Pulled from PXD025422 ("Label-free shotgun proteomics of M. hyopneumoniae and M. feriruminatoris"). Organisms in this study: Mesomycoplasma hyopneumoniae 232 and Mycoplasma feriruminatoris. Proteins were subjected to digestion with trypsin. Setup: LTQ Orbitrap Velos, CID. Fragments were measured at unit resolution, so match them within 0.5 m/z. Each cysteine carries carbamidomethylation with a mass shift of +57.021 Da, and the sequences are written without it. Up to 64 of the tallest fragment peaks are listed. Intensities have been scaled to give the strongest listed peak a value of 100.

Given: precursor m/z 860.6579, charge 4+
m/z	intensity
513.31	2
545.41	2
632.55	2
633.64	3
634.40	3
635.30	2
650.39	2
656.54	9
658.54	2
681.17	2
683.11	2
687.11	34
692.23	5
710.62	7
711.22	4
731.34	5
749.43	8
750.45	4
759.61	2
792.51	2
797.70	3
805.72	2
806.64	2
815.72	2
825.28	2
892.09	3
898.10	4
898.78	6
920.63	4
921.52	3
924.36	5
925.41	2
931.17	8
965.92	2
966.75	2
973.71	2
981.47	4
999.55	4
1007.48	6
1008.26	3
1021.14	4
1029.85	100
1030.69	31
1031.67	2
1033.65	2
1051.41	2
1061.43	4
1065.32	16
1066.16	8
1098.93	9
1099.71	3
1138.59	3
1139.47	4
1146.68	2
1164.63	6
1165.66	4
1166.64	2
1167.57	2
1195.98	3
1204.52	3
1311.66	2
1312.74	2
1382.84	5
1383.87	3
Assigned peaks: 1029.85 y18++, 687.11 y18+++, 1065.32 y19++, 656.54 b13++, 749.43 b7+, 1164.63 b12+, 920.63 y8+, 750.45 b7+ 13C, 1165.66 b12+ 13C, 1312.74 b13+ 13C, 1311.66 b13+, 1033.65 y9+, 650.39 b6+, 806.64 b8+, 658.54 y6+
Proposed peptide: SGFETQVGDEGGFAPNFNSHEQALDFLVDAIK
Match probability: 99%
Calculated monoisotopic mass: 3438.6004 Da; Intensity explained: 51%; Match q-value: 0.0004; Observed mass: 3438.602 Da; Order taken from the database: S1-Q6, D9-G12, P15-A23, D25-F26, L27-K32